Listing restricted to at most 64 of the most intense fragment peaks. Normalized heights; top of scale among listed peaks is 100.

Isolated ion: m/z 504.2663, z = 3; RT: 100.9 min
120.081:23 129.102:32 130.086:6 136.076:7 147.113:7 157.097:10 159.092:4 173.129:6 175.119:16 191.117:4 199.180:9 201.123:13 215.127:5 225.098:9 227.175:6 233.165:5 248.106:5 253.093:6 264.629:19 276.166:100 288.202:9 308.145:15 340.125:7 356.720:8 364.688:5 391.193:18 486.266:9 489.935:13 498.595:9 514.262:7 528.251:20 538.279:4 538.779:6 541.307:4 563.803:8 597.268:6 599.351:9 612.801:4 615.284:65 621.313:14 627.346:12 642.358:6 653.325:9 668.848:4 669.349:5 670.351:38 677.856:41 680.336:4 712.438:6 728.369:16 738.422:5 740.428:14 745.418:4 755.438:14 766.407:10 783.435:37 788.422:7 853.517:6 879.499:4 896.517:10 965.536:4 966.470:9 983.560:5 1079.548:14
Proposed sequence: [Carbamyl]-LIDREIISHDTR
ID confidence: confident
Mods: carbamylation on the N-terminus
Formula: C63H107N21O22
Calculated mass: 1509.7900 Da
Bond coverage: 11 of 11
Species: Homo sapiens
Stretches of unproven order: none
Fragment assignments: 129.102 -> a1, 157.097 -> b1, 173.129 -> internal-IS-CO, 175.119 -> y1, 199.180 -> internal-II-CO, 201.123 -> internal-IS, 225.098 -> internal-SH, 227.175 -> internal-II, 253.093 -> internal-HD, 264.629 -> y4²⁺, 276.166 -> y2, 308.145 -> y5²⁺, 340.125 -> internal-SHD, 364.688 -> y6²⁺, 391.193 -> y3, 498.595 -> prec-NH3³⁺, 514.262 -> internal-IDRE, 528.251 -> y4, 541.307 -> b4, 563.803 -> y9²⁺, 597.268 -> y5-H2O, 612.801 -> y10-NH3²⁺, 615.284 -> y5, 621.313 -> y10²⁺, 642.358 -> a5, 653.325 -> b5-NH3, 668.848 -> b11²⁺, 669.349 -> y11-NH3²⁺, 670.351 -> b5, 677.856 -> y11²⁺, 728.369 -> y6, 755.438 -> a6, 766.407 -> b6-NH3, 783.435 -> b6, 879.499 -> b7-NH3, 896.517 -> b7, 965.536 -> b8-H2O

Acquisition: The sample was prepared from Homo sapiens. The sample: run type: fraction series; strain: HEK293; material: cells; dose: 250 µg peptide; fraction: 03. Proteins were digested with trypsin. Method used for fragmentation: HCD.